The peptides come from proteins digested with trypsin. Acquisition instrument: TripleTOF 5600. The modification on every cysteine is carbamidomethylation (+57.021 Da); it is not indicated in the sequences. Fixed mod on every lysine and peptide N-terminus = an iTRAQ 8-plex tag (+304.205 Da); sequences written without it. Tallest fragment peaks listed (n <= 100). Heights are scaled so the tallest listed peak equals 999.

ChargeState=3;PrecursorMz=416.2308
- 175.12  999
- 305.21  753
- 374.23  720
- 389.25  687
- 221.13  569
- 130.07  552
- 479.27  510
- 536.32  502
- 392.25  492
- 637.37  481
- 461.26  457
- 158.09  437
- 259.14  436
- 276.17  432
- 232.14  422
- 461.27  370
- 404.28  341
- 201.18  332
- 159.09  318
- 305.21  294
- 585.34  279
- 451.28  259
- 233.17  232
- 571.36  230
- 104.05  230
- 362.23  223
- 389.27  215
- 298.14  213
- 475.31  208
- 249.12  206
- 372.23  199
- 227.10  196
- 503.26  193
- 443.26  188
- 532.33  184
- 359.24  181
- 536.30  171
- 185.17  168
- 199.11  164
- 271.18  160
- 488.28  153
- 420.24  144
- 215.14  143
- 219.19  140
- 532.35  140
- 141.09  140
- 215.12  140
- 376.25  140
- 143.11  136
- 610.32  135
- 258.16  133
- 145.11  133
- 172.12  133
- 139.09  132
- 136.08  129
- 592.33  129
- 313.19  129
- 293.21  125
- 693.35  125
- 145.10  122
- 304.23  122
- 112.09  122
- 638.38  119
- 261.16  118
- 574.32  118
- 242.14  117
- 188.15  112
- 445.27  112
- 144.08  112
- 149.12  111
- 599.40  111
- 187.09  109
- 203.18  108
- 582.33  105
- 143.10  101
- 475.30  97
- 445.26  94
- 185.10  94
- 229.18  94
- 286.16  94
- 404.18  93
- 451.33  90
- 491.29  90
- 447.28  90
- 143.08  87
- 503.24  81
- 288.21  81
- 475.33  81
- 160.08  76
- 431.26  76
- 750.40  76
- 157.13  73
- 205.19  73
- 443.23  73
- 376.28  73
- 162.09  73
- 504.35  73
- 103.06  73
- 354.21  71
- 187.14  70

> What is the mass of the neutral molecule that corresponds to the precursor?
Multiplying (m/z − 1.00728) by 3 gives a neutral mass of 1245.671 Da.

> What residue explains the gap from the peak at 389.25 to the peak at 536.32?
A gap of 147.07 fits phenylalanine (F), residue mass 147.07.

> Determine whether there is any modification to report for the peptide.
No.

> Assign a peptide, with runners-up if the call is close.
SSMTFLTR [confident, 99%]

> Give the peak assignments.
104.05 imm. M, 158.09 y1-NH3, 175.12 y1, 258.16 y2-H2O, 259.14 y2-NH3, 276.17 y2, 372.23 y3-NH3, 389.25 y3, 392.25 b1, 451.28 a2, 461.27 b2-H2O, 479.27 b2, 536.32 y4, 582.33 a3, 610.32 b3, 637.37 y5, 693.35 b4-H2O, 750.40 y6-H2O

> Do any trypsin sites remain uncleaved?
There are none.

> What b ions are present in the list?
b1, b2 and b3.

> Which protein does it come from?
RNA-splicing ligase RtcB homolog (RTCB, A0ABI7ZBM5), residues 322 to 329.